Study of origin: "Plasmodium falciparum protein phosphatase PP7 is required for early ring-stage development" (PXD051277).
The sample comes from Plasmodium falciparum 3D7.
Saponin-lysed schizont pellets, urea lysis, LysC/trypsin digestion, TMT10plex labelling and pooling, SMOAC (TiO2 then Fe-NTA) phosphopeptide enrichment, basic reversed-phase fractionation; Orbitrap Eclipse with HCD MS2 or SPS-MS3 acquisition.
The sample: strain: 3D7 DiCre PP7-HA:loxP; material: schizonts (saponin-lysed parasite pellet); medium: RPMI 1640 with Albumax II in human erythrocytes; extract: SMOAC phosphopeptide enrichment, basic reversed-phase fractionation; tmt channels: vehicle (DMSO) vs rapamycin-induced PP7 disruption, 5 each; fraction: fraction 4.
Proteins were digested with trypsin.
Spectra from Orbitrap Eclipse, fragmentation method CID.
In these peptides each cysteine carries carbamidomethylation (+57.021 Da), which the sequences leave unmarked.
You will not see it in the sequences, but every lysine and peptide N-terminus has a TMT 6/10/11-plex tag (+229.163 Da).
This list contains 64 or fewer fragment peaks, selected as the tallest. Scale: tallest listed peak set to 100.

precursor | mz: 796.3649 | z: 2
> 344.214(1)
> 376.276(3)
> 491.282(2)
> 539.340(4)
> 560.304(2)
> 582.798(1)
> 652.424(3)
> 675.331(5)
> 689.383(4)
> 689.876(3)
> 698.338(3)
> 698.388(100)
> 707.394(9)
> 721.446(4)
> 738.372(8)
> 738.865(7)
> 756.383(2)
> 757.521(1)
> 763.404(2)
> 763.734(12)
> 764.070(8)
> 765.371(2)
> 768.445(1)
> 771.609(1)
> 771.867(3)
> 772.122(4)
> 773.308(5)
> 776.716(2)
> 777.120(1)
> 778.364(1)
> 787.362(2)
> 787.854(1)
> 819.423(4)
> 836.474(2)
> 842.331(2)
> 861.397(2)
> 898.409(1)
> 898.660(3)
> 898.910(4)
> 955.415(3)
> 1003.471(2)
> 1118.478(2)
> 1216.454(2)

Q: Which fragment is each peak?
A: y1 376.276, y2 539.340, y3 652.424, y4 819.423, b1 344.214, b2 491.282, b4 773.308, b7 1216.454, y4-H3PO4 721.446, y5-H3PO4 836.474, y6-H3PO4 1003.471, b3-H3PO4 560.304, b4-H3PO4 675.331, b5-H3PO4 842.331, b6-H3PO4 955.415, b7-H3PO4 1118.478, prec-H2O^2+ 787.362, prec-NH3^2+ 787.854

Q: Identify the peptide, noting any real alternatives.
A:
1) NFS[Phospho]DS[Phospho]IYK, probability 99%

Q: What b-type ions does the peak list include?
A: b1, b2, b4 and b7.

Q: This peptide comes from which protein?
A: Eukaryotic translation initiation factor 2-alpha kinase PK4 (PK4, C6KTB8), residues 2343 to 2350.

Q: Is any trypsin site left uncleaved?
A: The peptide contains none.